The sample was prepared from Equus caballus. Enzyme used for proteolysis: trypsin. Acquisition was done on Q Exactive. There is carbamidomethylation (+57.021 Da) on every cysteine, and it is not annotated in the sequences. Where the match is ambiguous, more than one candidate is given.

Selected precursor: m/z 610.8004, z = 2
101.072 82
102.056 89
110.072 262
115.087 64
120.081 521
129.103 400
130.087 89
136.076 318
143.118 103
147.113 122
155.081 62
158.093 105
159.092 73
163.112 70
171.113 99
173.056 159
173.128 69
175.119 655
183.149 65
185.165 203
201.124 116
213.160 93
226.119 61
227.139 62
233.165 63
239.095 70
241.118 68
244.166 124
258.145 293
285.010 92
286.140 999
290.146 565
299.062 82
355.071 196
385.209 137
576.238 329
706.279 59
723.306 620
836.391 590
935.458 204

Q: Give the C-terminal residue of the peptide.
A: Arginine [R].

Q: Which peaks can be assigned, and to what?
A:
ion	m/z
F immonium	120.08
int. GL-CO	143.12
y(1)-NH3	158.09
int. GL	171.11
b(2)	173.06
y(1)	175.12
int. LV-CO	185.17
int. LV	213.16
a(3)	258.15
b(3)	286.14
y(2)	290.15
b(4)	385.21
y(5)	576.24
y(6)-NH3	706.28
y(6)	723.31
y(7)	836.39
y(8)	935.46

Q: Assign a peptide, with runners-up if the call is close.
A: DGLVLFGNDDR (very high)

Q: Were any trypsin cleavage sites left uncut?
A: Zero missed sites.

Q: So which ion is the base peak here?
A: The peak at m/z 286.140 is the ion b(3), which here means the first 3 residues (DGL), charge 1+.

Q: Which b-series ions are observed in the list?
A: b2, b3 and b4.